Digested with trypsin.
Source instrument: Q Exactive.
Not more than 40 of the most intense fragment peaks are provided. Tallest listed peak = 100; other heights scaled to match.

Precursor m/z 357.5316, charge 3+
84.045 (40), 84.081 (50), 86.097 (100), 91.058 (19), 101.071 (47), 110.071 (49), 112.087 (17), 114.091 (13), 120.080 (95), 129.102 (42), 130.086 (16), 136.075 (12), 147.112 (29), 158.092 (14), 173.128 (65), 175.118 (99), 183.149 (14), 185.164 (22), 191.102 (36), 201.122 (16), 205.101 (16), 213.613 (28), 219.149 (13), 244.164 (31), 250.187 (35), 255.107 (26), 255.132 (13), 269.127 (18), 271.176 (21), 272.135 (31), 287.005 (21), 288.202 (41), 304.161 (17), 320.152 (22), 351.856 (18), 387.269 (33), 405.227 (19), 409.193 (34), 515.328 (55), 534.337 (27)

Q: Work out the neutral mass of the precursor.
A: Neutral mass = 3 × (m/z − 1.00728) = 1069.573 Da.

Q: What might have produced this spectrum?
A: DRHQFVIR - firm, 99%

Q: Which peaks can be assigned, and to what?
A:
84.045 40 Imm-Q-NH3
84.081 50 unassigned
86.097 100 Imm-L/I
91.058 19 unassigned
101.071 47 Imm-Q
110.071 49 Imm-H
112.087 17 Imm-R-NH3
114.091 13 unassigned
120.080 95 Imm-F
129.102 42 unassigned
130.086 16 unassigned
136.075 12 unassigned
147.112 29 unassigned
158.092 14 y(1)-NH3+
173.128 65 unassigned
175.118 99 y(1)+
183.149 14 unassigned
185.164 22 unassigned
191.102 36 unassigned
201.122 16 unassigned
205.101 16 b(3)++
213.613 28 unassigned
219.149 13 unassigned
244.164 31 unassigned
250.187 35 unassigned
255.107 26 b(2)-NH3+
255.132 13 unassigned
269.127 18 b(4)++
271.176 21 y(2)-NH3+
272.135 31 b(2)+
287.005 21 unassigned
288.202 41 y(2)+
304.161 17 unassigned
320.152 22 unassigned
351.856 18 precursor-NH3+++
387.269 33 y(3)+
405.227 19 unassigned
409.193 34 b(3)+
515.328 55 unassigned
534.337 27 y(4)+

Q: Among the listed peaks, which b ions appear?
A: b2, b3 and b4.

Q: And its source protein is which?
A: DUF6754 domain-containing protein (NITMOv2_3300, A0A0K2GFG0), residues 105 to 112.

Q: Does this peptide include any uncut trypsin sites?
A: 1 (after R2).